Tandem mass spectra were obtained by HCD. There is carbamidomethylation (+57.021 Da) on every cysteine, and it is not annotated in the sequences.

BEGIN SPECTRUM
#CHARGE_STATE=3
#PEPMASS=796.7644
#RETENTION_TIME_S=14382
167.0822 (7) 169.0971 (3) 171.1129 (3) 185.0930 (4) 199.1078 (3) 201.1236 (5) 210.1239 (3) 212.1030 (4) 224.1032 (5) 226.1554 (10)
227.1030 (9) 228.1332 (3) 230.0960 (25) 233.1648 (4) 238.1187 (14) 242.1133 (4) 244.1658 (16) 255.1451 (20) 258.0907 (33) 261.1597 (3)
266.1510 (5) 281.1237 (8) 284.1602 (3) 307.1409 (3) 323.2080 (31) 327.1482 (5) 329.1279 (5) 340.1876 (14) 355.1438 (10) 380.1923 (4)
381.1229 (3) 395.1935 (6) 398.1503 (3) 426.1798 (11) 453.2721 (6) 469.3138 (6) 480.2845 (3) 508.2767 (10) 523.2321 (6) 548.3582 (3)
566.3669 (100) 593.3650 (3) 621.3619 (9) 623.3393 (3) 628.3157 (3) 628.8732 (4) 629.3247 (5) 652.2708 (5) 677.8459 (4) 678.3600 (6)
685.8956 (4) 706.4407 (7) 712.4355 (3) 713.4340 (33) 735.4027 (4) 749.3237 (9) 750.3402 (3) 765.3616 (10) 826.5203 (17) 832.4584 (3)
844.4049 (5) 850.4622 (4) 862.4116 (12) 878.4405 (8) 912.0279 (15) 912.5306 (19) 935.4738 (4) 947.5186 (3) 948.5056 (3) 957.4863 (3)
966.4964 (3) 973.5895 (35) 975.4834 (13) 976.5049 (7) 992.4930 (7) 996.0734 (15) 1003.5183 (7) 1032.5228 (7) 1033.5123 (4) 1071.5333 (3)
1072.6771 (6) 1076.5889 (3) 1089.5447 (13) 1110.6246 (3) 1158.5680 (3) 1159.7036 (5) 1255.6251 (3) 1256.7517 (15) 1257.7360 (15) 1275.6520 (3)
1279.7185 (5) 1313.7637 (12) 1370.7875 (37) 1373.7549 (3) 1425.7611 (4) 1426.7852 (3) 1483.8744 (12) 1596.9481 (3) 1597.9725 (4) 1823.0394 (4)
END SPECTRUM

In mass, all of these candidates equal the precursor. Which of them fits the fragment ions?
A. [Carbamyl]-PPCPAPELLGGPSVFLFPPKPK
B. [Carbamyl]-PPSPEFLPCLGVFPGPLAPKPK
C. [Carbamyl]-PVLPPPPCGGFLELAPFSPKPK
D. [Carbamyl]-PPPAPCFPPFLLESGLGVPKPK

The answer is [Carbamyl]-PPCPAPELLGGPSVFLFPPKPK, option A.

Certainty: near certain, 99%
Fragment assignments: 210.1239 a2+; 212.1030 int. GGP; 224.1032 int. GPS-H2O; 226.1554 y2-H2O+; 228.1332 int. LGG; 238.1187 b2+; 242.1133 int. GPS; 244.1658 y2+; 266.1510 int. PAP; 284.1602 int. PSV; 323.2080 int. PPK; 329.1279 int. CPA; 340.1876 int. PEL; 355.1438 int. PCP; 395.1935 int. PAPE; 398.1503 b3+; 426.1798 int. PCPA; 453.2721 int. PELL; 469.3138 y4+; 508.2767 int. PAPEL; 523.2321 int. PCPAP; 566.3669 y5+; 621.3619 int. PAPELL; 628.8732 y11++; 685.8956 y13++; 713.4340 y6+; 826.5203 y7+; 912.0279 y17++; 912.5306 y17++ isotope; 973.5895 y8+; 996.0734 y19++; 1256.7517 y11+; 1313.7637 y12+; 1370.7875 y13+; 1483.8744 y14+; 1596.9481 y15+; 1823.0394 y17+